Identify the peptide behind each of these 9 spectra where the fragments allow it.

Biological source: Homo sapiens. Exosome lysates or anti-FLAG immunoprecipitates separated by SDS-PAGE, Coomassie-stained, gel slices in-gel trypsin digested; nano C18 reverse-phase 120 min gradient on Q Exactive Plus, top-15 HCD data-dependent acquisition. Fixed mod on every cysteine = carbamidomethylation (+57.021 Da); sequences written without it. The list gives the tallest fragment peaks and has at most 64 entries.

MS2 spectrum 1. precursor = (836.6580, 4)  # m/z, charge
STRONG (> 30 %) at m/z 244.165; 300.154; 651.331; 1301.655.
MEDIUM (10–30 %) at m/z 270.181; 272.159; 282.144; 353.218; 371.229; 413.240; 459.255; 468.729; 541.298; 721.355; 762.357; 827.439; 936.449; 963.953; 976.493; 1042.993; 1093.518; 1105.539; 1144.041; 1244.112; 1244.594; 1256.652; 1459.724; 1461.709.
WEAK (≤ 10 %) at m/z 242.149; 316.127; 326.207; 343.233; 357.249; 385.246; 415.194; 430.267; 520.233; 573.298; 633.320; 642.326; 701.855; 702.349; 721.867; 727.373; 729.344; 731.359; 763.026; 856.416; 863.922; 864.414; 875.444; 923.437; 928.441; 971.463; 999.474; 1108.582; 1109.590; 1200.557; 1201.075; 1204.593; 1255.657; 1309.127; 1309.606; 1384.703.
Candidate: no peptide assigned

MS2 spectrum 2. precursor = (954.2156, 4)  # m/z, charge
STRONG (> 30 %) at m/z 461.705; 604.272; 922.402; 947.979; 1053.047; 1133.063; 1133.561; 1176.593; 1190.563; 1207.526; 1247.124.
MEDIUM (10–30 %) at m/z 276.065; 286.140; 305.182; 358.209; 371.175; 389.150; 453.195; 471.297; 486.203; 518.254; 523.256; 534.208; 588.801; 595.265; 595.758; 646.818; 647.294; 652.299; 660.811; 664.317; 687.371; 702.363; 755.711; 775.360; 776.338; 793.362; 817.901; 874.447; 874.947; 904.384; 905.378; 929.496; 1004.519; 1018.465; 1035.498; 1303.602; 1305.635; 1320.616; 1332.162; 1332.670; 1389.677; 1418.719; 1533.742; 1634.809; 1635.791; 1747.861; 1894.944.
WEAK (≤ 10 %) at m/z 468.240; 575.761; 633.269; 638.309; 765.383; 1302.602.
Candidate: QHNGNLEEIDGLLDCPIFLTDLEPGEKLESMSAK at M+1, 99%
PTMs: only the fixed ones; Elemental formula: C164H262N42O58S2; Protein match: Fanconi anemia group D2 protein (FANCD2, Q9BXW9); Species: Homo sapiens
Interpreted peaks:
| m/z | ion |
|---|---|
| 305.182 | y3 |
| 523.256 | y5 |
| 652.299 | y6 |
| 765.383 | y7 |
| 1176.593 | y11 |
| 588.801 | y11 2+ |
| 1305.635 | y12 |
| 1418.719 | y13 |
| 1533.742 | y14 |
| 1634.809 | y15 |
| 817.901 | y15 2+ |
| 874.447 | y16 2+ |
| 1894.944 | y17 |
| 947.979 | y17 2+ |
| 1004.519 | y18 2+ |
| 1053.047 | y19 2+ |
| 702.363 | y19 3+ |
| 1133.063 | y20 2+ |
| 755.711 | y20 3+ |
| 1190.563 | y21 2+ |
| 1247.124 | y22 2+ |
| 1332.162 | y24 2+ |
| 1389.677 | y25 2+ |
| 664.317 | b6 |
| 793.362 | b7 |
| 922.402 | b8 |
| 461.705 | b8 2+ |
| 575.761 | b10 2+ |
| 1207.526 | b11 |
| 604.272 | b11 2+ |
| 1320.616 | b12 |
| 660.811 | b12 2+ |
| 534.208 | b5-NH3 |
| 647.294 | b6-NH3 |
| 776.338 | b7-NH3 |
| 904.384 | b8-H2O |
| 905.378 | b8-NH3 |
| 453.195 | b8-NH3 2+ |
| 1018.465 | b9-NH3 |
| 595.265 | b11-H2O 2+ |
| 595.758 | b11-NH3 2+ |
| 1302.602 | b12-H2O |
| 1303.602 | b12-NH3 |
| 276.065 | int. DC |
| 286.140 | int. IDG |
| 358.209 | int. PIF |
| 371.175 | int. CPI |
| 389.150 | int. LDC |
| 471.297 | int. PIFL |
| 486.203 | int. LDCP |
| 687.371 | int. PIFLTD |
| 874.947 | y16 2+ 13C |
| 1133.561 | y20 2+ 13C |
| 1332.670 | y24 2+ 13C |
| 1635.791 | y15 13C |

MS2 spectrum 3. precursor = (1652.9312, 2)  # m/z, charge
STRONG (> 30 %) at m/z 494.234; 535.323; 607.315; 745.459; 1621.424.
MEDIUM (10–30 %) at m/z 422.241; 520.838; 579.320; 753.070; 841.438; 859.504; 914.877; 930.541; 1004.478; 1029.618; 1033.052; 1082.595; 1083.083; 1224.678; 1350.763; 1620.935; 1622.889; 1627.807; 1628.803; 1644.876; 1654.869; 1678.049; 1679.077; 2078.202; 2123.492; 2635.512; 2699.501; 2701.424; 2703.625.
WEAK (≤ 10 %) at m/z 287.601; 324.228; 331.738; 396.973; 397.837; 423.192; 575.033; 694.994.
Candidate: no confident match

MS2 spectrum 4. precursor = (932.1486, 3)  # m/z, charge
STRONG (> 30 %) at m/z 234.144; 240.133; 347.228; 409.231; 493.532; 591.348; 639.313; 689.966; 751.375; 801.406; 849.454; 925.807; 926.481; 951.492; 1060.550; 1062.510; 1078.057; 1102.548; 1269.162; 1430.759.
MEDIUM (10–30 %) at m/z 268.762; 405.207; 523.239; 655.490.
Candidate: unknown

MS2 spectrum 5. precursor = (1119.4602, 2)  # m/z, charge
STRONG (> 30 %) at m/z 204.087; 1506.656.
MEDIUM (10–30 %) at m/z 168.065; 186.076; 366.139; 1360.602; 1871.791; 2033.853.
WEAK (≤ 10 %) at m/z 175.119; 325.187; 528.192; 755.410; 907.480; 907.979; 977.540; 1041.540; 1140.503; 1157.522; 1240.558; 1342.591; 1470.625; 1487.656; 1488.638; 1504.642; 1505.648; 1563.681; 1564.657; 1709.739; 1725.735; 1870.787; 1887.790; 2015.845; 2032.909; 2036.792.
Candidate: no confident match

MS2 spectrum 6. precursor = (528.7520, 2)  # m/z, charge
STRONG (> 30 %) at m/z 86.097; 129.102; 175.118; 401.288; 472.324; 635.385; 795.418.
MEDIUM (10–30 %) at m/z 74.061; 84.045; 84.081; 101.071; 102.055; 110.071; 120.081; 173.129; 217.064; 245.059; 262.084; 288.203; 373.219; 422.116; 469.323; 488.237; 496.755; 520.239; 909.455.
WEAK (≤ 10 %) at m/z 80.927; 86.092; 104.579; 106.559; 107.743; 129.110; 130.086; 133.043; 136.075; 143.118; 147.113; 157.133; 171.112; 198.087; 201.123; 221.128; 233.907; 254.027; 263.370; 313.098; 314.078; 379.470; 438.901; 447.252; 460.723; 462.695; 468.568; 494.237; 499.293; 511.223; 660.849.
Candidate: M(ox)NCYALIR, 99%
PTMs: oxidation on M1; Elemental formula: C44H73N13O13S2; Mass error: +0.2 ppm; Protein match: Condensin complex subunit 1 (NCAPD2, Q15021); Species: Homo sapiens
Interpreted peaks:
| m/z | ion |
|---|---|
| 175.118 | y1 |
| 288.203 | y2 |
| 401.288 | y3 |
| 472.324 | y4 |
| 635.385 | y5 |
| 795.418 | y6 |
| 909.455 | y7 |
| 262.084 | b2 |
| 422.116 | b3 |
| 198.087 | b2-CH4SO |
| 245.059 | b2-NH3 |
| 496.755 | parent-CH4SO 2+ |
| 520.239 | parent-NH3 2+ |
| 86.097 | Imm-L/I |
| 129.110 | Imm-R |
| 133.043 | Imm-C(cam) |
| 136.075 | Imm-Y |

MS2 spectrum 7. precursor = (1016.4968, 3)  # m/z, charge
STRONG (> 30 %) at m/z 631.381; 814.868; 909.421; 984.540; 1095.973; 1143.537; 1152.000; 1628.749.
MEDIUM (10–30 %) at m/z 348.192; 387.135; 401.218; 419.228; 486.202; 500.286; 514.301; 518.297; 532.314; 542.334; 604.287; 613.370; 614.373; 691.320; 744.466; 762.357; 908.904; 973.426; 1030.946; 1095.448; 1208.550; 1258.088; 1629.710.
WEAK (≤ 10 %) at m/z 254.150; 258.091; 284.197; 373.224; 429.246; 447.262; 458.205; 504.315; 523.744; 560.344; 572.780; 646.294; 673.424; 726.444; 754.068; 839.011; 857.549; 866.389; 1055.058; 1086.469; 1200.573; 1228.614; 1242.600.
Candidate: ALSFLVLLEDESTPCEVPHFASPTACR at M+1, 99%
PTMs: only the fixed ones; Elemental formula: C134H208N34O43S2; Protein match: Separin (ESPL1, Q14674); Species: Homo sapiens
Interpreted peaks:
| m/z | ion |
|---|---|
| 604.287 | y5 |
| 691.320 | y6 |
| 762.357 | y7 |
| 909.421 | y8 |
| 523.744 | y9 2+ |
| 1143.537 | y10 |
| 1242.600 | y11 |
| 1628.749 | y14 |
| 814.868 | y14 2+ |
| 908.904 | y16 2+ |
| 973.426 | y17 2+ |
| 1030.946 | y18 2+ |
| 1095.448 | y19 2+ |
| 1152.000 | y20 2+ |
| 1208.550 | y21 2+ |
| 1258.088 | y22 2+ |
| 419.228 | b4 |
| 532.314 | b5 |
| 631.381 | b6 |
| 744.466 | b7 |
| 857.549 | b8 |
| 1086.469 | y19-H2O 2+ |
| 254.150 | b3-H2O |
| 401.218 | b4-H2O |
| 514.301 | b5-H2O |
| 613.370 | b6-H2O |
| 726.444 | b7-H2O |
| 504.315 | a5 |
| 258.091 | int. PC |
| 348.192 | int. LSF |
| 387.135 | int. PCE |
| 447.262 | int. SFLV |
| 486.202 | int. PCEV |
| 614.373 | b6-H2O 13C |

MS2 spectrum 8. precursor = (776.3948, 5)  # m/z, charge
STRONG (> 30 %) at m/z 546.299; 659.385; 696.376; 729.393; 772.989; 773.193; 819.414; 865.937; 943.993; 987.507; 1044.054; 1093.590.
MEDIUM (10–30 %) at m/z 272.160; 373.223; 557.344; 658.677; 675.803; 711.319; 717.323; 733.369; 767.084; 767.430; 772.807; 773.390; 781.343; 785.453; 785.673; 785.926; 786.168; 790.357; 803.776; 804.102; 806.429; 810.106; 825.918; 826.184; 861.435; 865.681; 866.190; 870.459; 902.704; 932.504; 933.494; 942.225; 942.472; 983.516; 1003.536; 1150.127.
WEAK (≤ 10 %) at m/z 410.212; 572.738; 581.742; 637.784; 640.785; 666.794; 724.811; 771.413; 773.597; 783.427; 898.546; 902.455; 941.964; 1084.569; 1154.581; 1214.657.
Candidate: no reliable match

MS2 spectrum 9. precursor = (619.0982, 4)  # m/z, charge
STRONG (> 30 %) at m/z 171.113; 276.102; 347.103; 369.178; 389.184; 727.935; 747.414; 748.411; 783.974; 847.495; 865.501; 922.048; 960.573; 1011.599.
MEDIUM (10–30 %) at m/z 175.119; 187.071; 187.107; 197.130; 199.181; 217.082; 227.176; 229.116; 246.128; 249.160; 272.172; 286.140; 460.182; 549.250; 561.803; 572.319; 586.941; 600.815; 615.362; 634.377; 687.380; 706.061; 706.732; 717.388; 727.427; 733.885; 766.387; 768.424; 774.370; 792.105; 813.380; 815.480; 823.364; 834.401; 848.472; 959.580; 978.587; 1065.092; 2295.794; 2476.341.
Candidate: VADACLIYLSVKQPVKLQEAAR at M+1, 99%
PTMs: only the fixed ones; Elemental formula: C110H186N30O32S; Protein match: TELO2-interacting protein 1 homolog (TTI1, O43156); Species: Homo sapiens
Interpreted peaks:
| m/z | ion |
|---|---|
| 175.119 | y1 |
| 687.380 | y6 |
| 815.480 | y7 |
| 1011.599 | y9 |
| 634.377 | y11 2+ |
| 727.427 | y13 2+ |
| 783.974 | y14 2+ |
| 865.501 | y15 2+ |
| 922.048 | y16 2+ |
| 978.587 | y17 2+ |
| 706.061 | y18 3+ |
| 171.113 | b2 |
| 286.140 | b3 |
| 347.103 | int. DAC |
| 460.182 | int. DACL |
| 727.935 | y13 2+ 13C |